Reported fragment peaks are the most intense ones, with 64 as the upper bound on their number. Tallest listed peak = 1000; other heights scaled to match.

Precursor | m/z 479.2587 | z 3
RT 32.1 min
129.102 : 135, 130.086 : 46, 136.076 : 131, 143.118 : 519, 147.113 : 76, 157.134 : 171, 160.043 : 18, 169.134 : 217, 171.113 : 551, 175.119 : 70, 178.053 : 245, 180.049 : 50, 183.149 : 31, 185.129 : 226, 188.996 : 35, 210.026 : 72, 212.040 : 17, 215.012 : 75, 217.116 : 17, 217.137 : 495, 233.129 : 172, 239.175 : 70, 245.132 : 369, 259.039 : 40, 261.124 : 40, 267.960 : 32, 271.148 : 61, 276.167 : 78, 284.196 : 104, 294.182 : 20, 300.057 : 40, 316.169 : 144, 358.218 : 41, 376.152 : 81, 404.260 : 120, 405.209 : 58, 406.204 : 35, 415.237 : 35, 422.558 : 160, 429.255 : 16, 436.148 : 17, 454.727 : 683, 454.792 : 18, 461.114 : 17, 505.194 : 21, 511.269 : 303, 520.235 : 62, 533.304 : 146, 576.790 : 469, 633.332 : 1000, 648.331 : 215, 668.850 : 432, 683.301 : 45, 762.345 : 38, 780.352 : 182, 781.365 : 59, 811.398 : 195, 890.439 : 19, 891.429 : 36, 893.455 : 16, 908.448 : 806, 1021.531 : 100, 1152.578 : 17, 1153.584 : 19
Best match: VAIMLPYDETRK
Estimated probability: 0.99
Precursor mass error: +0.1 ppm; Explained intensity: 83%; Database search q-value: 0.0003; Protein: Small ribosomal subunit protein uS3 (rps3, P90526); Location: 189-200; Measured neutral mass: 1434.754 Da
Fragment ions:
y1-H2O+: 129.102
y1-NH3+: 130.086
Y immonium: 136.076
a2+: 143.118
y1+: 147.113
internal AI-CO: 157.134
b2+: 171.113
internal AI: 185.129
internal IM-CO: 217.137
internal PY-CO: 233.129
internal IM: 245.132
internal PY: 261.124
b3+: 284.196
internal AIM: 316.169
internal IML: 358.218
internal PYD: 376.152
y3+: 404.260
y6++: 406.204
b4+: 415.237
y10+++: 422.558
internal AIML: 429.255
y7++: 454.727
internal PYDE: 505.194
y8++: 511.269
y4+: 533.304
y9++: 576.790
y10++: 633.332
y5+: 648.331
y11++: 668.850
internal PYDETR: 762.345
y6+: 811.398
y7-H2O+: 890.439
y7-NH3+: 891.429
y7+: 908.448
y8+: 1021.531
y9+: 1152.578
y9+ isotope: 1153.584

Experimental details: The sample under study is from Dictyostelium discoideum. The sample: strain: AX3; genotype: wild type; treatment: immunoprecipitation with anti-O-Ser-fucose antibody; extract: anti-FOS immunoprecipitate. Digestion: trypsin. Fragmentation: HCD; instrument: Q Exactive Plus.